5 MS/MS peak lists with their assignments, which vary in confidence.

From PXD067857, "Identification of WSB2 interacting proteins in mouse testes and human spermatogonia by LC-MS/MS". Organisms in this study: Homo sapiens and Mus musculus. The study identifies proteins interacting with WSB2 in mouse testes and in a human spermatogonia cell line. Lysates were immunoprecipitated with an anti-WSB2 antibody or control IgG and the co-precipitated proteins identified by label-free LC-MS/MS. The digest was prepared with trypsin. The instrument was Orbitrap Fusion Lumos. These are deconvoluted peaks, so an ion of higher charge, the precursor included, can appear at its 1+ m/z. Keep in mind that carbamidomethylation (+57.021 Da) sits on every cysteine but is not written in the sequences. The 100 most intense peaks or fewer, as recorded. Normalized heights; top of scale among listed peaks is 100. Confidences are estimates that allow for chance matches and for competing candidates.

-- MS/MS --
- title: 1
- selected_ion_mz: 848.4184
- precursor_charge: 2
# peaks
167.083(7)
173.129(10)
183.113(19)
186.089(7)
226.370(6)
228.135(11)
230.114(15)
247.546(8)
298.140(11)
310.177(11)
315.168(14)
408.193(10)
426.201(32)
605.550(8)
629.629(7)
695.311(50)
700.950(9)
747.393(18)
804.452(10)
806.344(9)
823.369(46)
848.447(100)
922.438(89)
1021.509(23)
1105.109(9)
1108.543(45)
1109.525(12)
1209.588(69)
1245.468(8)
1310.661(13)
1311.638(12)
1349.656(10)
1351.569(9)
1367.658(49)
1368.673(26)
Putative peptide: VTQGTTSVVQSFNRGD
Confidence in the match: 0.99
Not ruled out: none close
Explained peaks: a2 at 173.129 | b2-H2O at 183.113 | QG internal at 186.089 | VQ internal at 228.135 | TQ internal at 230.114 | VQS internal at 315.168 | y6 at 695.311 | y7-NH3 at 806.344 | y7 at 823.369 | y8 at 922.438 | y9 at 1021.509 | y10 at 1108.543 | y11 at 1209.588 | y13 at 1367.658 | y13 M+1 at 1368.673

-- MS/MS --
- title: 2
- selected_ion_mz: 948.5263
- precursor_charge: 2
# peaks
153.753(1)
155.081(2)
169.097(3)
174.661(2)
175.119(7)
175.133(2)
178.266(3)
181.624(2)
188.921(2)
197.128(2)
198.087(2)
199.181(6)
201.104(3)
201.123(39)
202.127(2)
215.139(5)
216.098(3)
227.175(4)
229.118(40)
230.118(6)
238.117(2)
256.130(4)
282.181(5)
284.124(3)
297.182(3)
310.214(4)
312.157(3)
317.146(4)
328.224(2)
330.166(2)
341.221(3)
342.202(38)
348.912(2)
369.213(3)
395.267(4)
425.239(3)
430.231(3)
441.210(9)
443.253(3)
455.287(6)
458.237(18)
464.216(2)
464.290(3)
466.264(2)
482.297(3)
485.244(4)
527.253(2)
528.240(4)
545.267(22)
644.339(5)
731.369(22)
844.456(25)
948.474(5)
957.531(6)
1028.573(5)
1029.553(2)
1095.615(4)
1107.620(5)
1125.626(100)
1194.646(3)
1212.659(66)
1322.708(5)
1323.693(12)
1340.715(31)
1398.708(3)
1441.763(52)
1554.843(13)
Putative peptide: DILLTQSPAILSVSPGER
Confidence in the match: 0.99
Not ruled out: none close
Explained peaks: PG internal at 155.081 | PA internal at 169.097 | y1 at 175.119 | LT-H2O internal at 197.128 | QS-H2O internal at 198.087 | IL-CO internal at 199.181 | a2 at 201.123 | a2 M+1 at 202.127 | LT internal at 215.139 | QS internal at 216.098 | IL internal at 227.175 | b2 at 229.118 | SPA-H2O internal at 238.117 | SPA internal at 256.130 | PAI internal at 282.181 | PGE internal at 284.124 | LLT-H2O internal at 310.214 | TQS internal at 317.146 | LLT internal at 328.224 | b3 at 342.202 | SPAI internal at 369.213 | PAIL internal at 395.267 | LTQS internal at 430.231 | y4-NH3 at 441.210 | b4 at 455.287 | y4 at 458.237 | PAILS internal at 482.297 | y5-H2O at 527.253 | y5-NH3 at 528.240 | y5 at 545.267 | y6 at 644.339 | y7 at 731.369 | y8 at 844.456 | y9 at 957.531 | y10 at 1028.573 | y11-H2O at 1107.620 | y11 at 1125.626 | y12-H2O at 1194.646 | y12 at 1212.659 | y13-H2O at 1322.708 | y13-NH3 at 1323.693 | y13 at 1340.715 | y14 at 1441.763 | y15 at 1554.843

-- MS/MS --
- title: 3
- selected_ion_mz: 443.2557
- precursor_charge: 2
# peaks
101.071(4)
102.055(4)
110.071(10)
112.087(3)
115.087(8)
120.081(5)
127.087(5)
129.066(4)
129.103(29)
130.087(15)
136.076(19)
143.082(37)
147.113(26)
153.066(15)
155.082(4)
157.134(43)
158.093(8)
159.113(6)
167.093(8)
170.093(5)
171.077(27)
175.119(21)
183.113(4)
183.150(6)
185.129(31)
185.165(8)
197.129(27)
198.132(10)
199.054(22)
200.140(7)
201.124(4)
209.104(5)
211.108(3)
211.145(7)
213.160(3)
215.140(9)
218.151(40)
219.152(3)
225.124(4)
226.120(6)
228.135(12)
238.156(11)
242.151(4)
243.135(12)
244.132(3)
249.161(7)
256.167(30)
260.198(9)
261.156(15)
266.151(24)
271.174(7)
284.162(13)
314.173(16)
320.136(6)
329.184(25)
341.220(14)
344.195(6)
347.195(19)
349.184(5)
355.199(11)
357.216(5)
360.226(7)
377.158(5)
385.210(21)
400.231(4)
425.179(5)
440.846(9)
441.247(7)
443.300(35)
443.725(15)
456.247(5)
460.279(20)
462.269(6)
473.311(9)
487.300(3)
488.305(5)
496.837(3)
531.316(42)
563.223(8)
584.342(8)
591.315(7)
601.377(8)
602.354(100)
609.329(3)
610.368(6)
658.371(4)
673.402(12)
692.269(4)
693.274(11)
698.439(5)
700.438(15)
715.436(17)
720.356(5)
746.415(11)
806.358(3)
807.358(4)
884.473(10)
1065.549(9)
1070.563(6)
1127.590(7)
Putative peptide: ST(-18.01)IAALEAK
Confidence in the match: 0.50
Not ruled out: S(-18.01)TIAALEAK 0.40
The peaks do not settle the modification site.
Explained peaks for the leading candidate: Imm-E at 102.055 | y1-H2O at 129.103 | y1-NH3 at 130.087 | a2 at 143.082 | y1 at 147.113 | b2-H2O at 153.066 | IA-CO internal at 157.134 | b2 at 171.077 | IA internal at 185.129 | T(-18.01)I internal at 197.129 | T(-18.01)I internal M+1 at 198.132 | y2-H2O at 200.140 | y2-NH3 at 201.124 | LE-CO internal at 215.140 | y2 at 218.151 | y2 M+1 at 219.152 | LE-H2O internal at 225.124 | LE internal at 243.135 | a3 at 256.167 | b3-H2O at 266.151 | b3 at 284.162 | ALE internal at 314.173 | y3-H2O at 329.184 | y3 at 347.195 | b4 at 355.199 | AALE internal at 385.210 | y4 at 460.279 | y5 at 531.316 | y6-H2O at 584.342 | y6 at 602.354 | y7 at 715.436

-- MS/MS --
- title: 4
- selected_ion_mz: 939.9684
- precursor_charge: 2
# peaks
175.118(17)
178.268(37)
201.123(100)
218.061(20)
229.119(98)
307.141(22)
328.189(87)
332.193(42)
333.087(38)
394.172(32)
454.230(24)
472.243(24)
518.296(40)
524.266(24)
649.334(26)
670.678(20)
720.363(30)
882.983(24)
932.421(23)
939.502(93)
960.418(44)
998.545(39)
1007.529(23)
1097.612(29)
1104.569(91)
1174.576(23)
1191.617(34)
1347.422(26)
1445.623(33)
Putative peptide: DIVMTQSPSSLAMSVGQK
Confidence in the match: 0.99
Not ruled out: none close
Explained peaks: a2 at 201.123 | b2 at 229.119 | b3 at 328.189 | y3 at 332.193 | y5 at 518.296 | y6 at 649.334 | y7 at 720.363 | y10 at 1007.529 | y11 at 1104.569 | y12-NH3 at 1174.576 | y12 at 1191.617

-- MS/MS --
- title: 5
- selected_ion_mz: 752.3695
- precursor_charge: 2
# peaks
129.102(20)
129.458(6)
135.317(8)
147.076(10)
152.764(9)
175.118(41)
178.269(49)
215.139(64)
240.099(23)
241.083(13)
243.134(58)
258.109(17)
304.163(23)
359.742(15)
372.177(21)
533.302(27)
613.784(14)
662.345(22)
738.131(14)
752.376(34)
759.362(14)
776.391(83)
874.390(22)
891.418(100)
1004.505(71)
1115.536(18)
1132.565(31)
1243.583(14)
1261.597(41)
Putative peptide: LEEQLDNETKER
Confidence in the match: 0.99
Not ruled out: none close
Explained peaks: y1 at 175.118 | a2 at 215.139 | EQ-H2O internal at 240.099 | b2 at 243.134 | EQ internal at 258.109 | y2 at 304.163 | b3 at 372.177 | y4 at 533.302 | y5 at 662.345 | y6-NH3 at 759.362 | y6 at 776.391 | y7-NH3 at 874.390 | y7 at 891.418 | y8 at 1004.505 | y9-NH3 at 1115.536 | y9 at 1132.565 | y10-H2O at 1243.583 | y10 at 1261.597